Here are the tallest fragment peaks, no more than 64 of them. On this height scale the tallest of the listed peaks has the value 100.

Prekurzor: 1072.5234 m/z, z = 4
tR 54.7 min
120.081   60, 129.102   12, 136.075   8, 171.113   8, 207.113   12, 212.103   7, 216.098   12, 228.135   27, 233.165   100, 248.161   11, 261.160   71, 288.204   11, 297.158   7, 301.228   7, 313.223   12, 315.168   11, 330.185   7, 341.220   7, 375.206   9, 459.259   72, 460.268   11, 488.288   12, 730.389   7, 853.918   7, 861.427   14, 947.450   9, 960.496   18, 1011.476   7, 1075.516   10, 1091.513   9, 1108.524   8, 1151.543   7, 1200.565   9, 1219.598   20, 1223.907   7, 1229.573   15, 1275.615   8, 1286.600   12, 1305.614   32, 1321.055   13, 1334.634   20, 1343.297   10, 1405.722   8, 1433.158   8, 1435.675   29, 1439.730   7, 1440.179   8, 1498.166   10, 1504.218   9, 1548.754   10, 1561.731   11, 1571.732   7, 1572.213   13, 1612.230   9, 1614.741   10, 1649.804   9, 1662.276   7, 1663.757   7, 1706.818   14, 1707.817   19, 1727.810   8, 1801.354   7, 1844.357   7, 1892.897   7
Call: LFIGGLSFETTDESLRSHFEQWGTLTDC[+57.0215]VVMRDPNTK [99%]
Mods: carbamidomethylation on C28; Formula: C188H288N50O61S2; Monoisotopic mass: 4286.0412 Da; Intensity explained: 70%; Stretches of unproven order: L1-F2, I3-G5, T10-F19, E20-Q21, R32-D33, P34-N35, T36-K37
Fragment annotation: 248.161 is y2 | 459.259 is y4 | 730.389 is y6 | 861.427 is y7 | 960.496 is y8 | 1219.598 is y10 | 1334.634 is y11 | 1435.675 is y12 | 1548.754 is y13 | 1649.804 is y14 | 1706.818 is y15 | 853.918 is y15++ | 1892.897 is y16 | 1075.516 is y18++ | 1662.276 is y28++ | 1108.524 is y28+++ | 1151.543 is y29+++ | 1200.565 is y30+++ | 1229.573 is y31+++ | 261.160 is b2 | 488.288 is b5 | 1614.741 is b28++ | 129.102 is y1-H2O | 233.165 is a2 | 171.113 is internal IG | 212.103 is internal PN | 216.098 is internal NT | 228.135 is internal IGG | 315.168 is internal GGLS | 330.185 is internal VVM | 341.220 is internal IGGL | 375.206 is internal FIGG | 120.081 is Imm-F | 1707.817 is y15 M+1

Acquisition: The sample under study is from Homo sapiens. Sample conditions: strain: HEK293T; material: cells; genotype: overexpression of Flag-tagged Amuc_2172; treatment: bait: Flag-Amuc_2172; extract: anti-Flag immunoprecipitation. Peptides were produced with trypsin as the protease. Mass spectrometer: Orbitrap Fusion Lumos. Fragmentation method: HCD.